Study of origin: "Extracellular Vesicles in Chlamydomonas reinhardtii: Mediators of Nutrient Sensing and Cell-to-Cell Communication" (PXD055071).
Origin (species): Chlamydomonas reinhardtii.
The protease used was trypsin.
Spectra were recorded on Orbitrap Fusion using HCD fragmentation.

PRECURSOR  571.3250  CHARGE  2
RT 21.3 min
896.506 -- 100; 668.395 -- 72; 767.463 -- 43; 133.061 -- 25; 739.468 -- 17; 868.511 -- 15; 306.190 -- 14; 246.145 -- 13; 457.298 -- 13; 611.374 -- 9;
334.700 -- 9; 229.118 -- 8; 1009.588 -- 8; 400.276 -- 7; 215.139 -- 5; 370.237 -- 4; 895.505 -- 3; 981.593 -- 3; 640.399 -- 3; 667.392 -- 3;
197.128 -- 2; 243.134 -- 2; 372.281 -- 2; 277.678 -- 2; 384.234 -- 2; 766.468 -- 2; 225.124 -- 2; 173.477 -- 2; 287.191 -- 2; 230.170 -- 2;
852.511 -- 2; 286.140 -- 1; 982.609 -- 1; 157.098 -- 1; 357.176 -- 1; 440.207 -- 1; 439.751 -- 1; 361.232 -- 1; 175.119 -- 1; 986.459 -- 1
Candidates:
- (+229.16)-GLGPGGVELN (prob. 99%)
PTMs: a TMT 6/10/11-plex tag on the N-terminus; Monoisotopic mass: 1140.6342 Da; Bond coverage: 8 of 9; Organism: Chlamydomonas reinhardtii
Peaks accounted for:
y1: 133.061
int. GV: 157.098
int. EL-CO: 215.139
int. EL-H2O: 225.124
y2-NH3: 229.118
whole tag: 230.170
int. EL: 243.134
y2: 246.145
int. GVE: 286.140
b1: 287.191
y3-H2O: 357.176
a2: 372.281
b2: 400.276
b3: 457.298
b5: 611.374
a6: 640.399
b6: 668.395
a7: 739.468
b7: 767.463
a8: 868.511
b8: 896.506
a9: 981.593
b9: 1009.588